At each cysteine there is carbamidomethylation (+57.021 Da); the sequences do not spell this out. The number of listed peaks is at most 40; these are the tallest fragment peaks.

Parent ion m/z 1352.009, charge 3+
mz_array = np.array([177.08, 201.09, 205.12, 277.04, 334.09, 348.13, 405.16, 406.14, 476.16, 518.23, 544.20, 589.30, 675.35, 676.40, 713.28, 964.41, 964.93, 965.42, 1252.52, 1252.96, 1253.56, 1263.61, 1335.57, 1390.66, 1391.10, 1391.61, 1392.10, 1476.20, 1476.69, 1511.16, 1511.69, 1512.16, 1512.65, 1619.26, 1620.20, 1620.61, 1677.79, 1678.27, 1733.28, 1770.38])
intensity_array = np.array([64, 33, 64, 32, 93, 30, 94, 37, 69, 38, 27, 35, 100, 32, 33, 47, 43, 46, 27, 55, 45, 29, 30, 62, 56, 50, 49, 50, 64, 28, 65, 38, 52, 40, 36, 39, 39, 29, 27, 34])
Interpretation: GFEAIALDTDAGILYSFIQTPLQNPDRETSDNSSVIR (90%)
Modified residues: none
Bonds covered: 13 of 36
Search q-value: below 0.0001
Protein: Hemolysin-type calcium-binding region (Tery_3467, Q10YW6)
Taxon: Trichodesmium erythraeum
Neutral mass: 4053.005 Da
Residues the ladder does not order: G1-F2, L7-D8, T9-D10, G12-I13, L14-Y15, S16-T20, P21-D26, R27-D31, N32-R37
Labelled peaks: 177.08 a2, 205.12 b2, 334.09 b3, 405.16 b4, 518.23 b5, 544.20 y5-NH3, 589.30 b6, 675.35 y6, 676.40 y6 isotope, 964.41 y17++, 1252.96 y22++, 1263.61 y11, 1390.66 y24++, 1476.20 y26++, 1511.69 y27++, 1619.26 y29++, 1733.28 y31++

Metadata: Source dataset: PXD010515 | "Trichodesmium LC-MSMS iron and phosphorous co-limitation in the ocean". The sample originates from Trichodesmium erythraeum IMS101. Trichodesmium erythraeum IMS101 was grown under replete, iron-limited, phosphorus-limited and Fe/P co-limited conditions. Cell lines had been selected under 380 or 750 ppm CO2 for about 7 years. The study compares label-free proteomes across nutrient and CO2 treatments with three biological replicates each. The sample: strain: IMS101. Protease used: trypsin. Instrument: Orbitrap Fusion. Low-resolution MS/MS; allow 0.5 m/z on fragment masses.